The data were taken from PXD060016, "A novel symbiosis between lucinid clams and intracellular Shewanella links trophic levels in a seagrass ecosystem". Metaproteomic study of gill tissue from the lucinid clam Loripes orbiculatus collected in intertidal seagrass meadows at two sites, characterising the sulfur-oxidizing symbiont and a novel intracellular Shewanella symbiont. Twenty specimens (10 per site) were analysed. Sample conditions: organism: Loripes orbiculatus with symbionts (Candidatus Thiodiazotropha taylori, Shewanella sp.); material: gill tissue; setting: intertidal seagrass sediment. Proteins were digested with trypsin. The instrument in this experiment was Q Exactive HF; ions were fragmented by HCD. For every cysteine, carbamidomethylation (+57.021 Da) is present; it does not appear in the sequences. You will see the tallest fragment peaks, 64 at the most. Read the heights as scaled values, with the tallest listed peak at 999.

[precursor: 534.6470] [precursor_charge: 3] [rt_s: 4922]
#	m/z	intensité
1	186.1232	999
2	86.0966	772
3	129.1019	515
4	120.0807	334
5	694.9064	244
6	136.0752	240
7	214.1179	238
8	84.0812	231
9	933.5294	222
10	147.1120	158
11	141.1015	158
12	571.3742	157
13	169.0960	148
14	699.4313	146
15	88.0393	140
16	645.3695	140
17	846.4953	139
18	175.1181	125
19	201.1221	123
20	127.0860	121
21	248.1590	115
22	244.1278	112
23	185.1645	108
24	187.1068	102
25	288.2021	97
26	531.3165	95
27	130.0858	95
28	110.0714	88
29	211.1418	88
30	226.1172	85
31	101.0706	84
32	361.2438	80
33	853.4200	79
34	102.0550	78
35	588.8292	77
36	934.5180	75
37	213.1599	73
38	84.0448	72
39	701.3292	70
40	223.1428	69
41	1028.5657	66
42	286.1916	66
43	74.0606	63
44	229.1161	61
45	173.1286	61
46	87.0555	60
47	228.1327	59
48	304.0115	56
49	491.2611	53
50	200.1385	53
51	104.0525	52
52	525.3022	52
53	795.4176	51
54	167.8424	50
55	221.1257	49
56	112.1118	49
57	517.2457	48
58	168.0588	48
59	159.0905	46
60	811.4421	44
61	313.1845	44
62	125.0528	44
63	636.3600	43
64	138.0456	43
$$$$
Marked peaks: y(1) +K 147.1120, y(1)(2+) 74.0606, y(2) +T 248.1590, y(3) +I 361.2438, y(5) +PL 571.3742, y(5)(2+) 286.1916, y(7) +GA 699.4313, y(8) +F 846.4953, y(9) +S 933.5294, y(10)(2+) +K 531.3165, y(11)(2+) +D 588.8292, y(12)(2+) +L 645.3695, y(13)(2+) +V 694.9064, b(2) +NV 214.1179, b(3) +V 313.1845, y(1)-H2O 129.1019, y(1)-NH3 130.0858, y(12)-H2O(2+) 636.3600, a(1) 87.0555, a(2) 186.1232, internal AP-CO 141.1015, internal AP 169.0960, internal VL-CO 185.1645, internal LD-CO 201.1221, internal PL 211.1418, internal VL 213.1599, internal GAP 226.1172, internal LD 229.1161, internal DK 244.1278, K-NH3 immonium 84.0812, L/I immonium 86.0966, D immonium 88.0393, F immonium 120.0807
Interpretation: NVVLDKSFGAPLITK
Certainty: 0.99
Mods: none; Theoretical neutral mass: 1600.9188 Da; Error: +0.2 ppm; Share of listed intensity explained: 73%; Backbone bonds with an ion: 11 of 14; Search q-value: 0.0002; Measured neutral mass: 1600.919 Da